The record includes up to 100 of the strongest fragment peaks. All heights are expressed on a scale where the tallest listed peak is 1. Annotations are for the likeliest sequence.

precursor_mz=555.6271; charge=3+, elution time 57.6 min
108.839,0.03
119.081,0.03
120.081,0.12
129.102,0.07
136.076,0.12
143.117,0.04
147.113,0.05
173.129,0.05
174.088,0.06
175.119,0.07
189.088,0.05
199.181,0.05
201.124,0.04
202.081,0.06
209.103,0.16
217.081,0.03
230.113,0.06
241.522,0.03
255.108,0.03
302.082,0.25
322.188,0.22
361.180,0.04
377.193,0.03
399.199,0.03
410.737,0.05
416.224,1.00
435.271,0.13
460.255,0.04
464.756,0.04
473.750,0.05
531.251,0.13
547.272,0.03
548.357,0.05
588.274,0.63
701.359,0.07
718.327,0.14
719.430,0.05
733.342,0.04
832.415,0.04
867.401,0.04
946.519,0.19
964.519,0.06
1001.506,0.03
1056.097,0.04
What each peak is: 173.129 internal SI-CO | 175.119 y(1) | 201.124 internal SI | 209.103 b(2) | 322.188 b(3) | 399.199 y(4)-NH3 | 410.737 b(9)++ | 416.224 y(4) | 435.271 b(4) | 531.251 y(5) | 548.357 b(5) | 588.274 y(6) | 701.359 y(7) | 964.519 b(11)
Interpretation: AHIIIGGGTGSIGDPSGR
Conf.: 99%
Lower-ranked matches: none
Monoisotopic mass: 1663.8642 Da
Share of listed intensity explained: 59%
Bond coverage: 10 of 17
Source protein: Tyrosine--tRNA ligase (tyrS, A0A3S6QMR2)
Protein positions: 65-82
Organism: Liquorilactobacillus hordei
Neutral mass: 1663.859 Da
Order taken from the database: A1-H2, G6-T9, G10-S11, P15-G17

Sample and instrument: Conditions of this sample: organism: Liquorilactobacillus hordei; strain: TMW 1.1822; material: whole culture cells; treatment: none (single culture); time: 10 hour; medium: water kefir medium. Digestion: trypsin. Acquisition details: instrument Q Exactive HF, fragmentation HCD.